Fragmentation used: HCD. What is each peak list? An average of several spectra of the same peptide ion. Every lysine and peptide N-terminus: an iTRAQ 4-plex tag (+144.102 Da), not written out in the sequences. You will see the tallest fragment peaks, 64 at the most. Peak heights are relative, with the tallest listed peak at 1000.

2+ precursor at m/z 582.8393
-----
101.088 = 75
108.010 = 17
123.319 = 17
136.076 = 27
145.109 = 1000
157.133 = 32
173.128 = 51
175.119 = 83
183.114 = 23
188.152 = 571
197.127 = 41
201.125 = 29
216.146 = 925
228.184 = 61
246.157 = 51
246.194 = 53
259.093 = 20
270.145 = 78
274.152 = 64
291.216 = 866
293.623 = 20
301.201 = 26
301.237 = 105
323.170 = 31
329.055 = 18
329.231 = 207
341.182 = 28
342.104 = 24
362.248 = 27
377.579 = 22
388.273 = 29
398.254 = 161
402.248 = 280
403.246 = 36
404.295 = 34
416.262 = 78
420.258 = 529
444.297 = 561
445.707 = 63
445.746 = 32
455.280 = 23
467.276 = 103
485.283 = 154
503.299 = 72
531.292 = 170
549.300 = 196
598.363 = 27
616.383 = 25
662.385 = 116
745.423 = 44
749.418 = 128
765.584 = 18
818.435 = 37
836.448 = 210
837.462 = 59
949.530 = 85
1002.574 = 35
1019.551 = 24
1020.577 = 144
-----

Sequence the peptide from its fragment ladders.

In neutral form, the 2+ precursor at m/z 582.8393 has a mass of 1163.664 Da.

The y ladder begins at 19.018 (water plus a proton) and is read from the C-terminus:
y1 291.216: +272.198 = K(+144.10)
y2 420.258: +129.042 = E
y3 549.300: +129.042 = E
y4 662.385: +113.085 = L/I
y5 749.418: +87.033 = S
y6 836.448: +87.030 = S
y7 949.530: +113.082 = L/I
From the last y ion to the whole peptide (MH+): 215.14 = A with the terminal +144.10

b series (read from the N-terminus; start 1.007, a proton):
b1 216.146: +215.139 = A with the terminal +144.10
b2 329.231: +113.085 = L/I
b3 416.262: +87.031 = S
b4 503.299: +87.037 = S
b5 616.383: +113.084 = L/I
b6 745.423: +129.040 = E
From: last b ion; to: whole peptide (MH+ - H2O); difference: 401.24 = possibly E + K(+144.10)

It matches AISSLEEK, which is 1163.664 Da by calculation. The steps do not tell L from I, so the letters chosen there are not shown by the ladders.

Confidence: 99%
Peaks accounted for:
- 145.109: intact tag
- 216.146: b1
- 291.216: y1
- 188.152: a1
- 420.258: y2
- 402.248: y2-H2O
- 836.448: y6
- 329.231: b2
- 549.300: y3
- 531.292: y3-H2O
- 398.254: b3-H2O
- 485.283: b4-H2O
- 749.418: y5
- 662.385: y4
- 301.237: a2
- 949.530: y7
- 416.262: b3
- 503.299: b4
- 837.462: y6 isotope
- 173.128: IS-CO internal
- 745.423: b6
- 818.435: y6-H2O
- 403.246: y2-H2O isotope
- 388.273: a3
- 201.125: IS internal
- 598.363: b5-H2O
- 616.383: b5
- 183.114: IS-H2O internal
- 259.093: EE internal